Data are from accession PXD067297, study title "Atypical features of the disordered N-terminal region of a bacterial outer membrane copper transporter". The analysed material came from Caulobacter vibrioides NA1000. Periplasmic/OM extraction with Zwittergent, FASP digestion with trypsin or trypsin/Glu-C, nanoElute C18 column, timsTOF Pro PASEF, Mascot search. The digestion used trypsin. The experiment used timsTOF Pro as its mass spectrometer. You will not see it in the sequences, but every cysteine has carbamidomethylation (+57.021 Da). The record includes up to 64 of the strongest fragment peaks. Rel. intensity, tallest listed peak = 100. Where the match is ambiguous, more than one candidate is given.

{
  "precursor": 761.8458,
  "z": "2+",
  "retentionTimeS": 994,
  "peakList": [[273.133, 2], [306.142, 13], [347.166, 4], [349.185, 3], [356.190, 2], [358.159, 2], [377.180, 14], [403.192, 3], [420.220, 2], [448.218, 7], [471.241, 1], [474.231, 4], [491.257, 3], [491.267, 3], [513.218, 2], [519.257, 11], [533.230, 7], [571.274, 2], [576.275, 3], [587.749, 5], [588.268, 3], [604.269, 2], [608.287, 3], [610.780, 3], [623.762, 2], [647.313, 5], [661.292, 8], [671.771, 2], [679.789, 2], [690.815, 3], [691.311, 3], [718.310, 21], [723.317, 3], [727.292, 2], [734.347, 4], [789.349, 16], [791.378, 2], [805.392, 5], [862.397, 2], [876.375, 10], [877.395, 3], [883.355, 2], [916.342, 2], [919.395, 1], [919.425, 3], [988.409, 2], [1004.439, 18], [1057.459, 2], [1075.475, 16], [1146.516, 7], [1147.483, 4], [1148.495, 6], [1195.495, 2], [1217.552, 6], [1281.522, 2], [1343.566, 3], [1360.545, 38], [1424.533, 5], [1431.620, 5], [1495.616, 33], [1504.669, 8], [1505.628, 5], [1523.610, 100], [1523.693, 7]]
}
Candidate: AAYAAAQSAGGAADGDR 0.99
Modifications: none
Elemental formula: C61H95N21O25
Theoretical neutral mass: 1521.6808 Da
Explained intensity: 41%
Bonds covered: 12 of 16
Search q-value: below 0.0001
Source protein: Transcription elongation factor GreB (greB, A0A0H3C8P2)
Position in protein: 47-63
Observed mass: 1521.677 Da
Assignments:
- y8, 718.31
- y11, 1004.44
- y9, 789.35
- y12, 1075.48
- b4, 377.18
- b3, 306.14
- b6, 519.26
- y10, 876.38
- y7, 661.29
- y13, 1146.52
- y5, 533.23
- b5, 448.22
- y14, 1217.55
- b9, 805.39
- b7, 647.31
- b8, 734.35
- y3, 347.17
- a4, 349.19
- a6, 491.26
- y15++ isotope, 691.31
- b11, 919.43
- y15++, 690.82
- a5, 420.22
- y12-H2O, 1057.46
- b10, 862.40
- y6, 604.27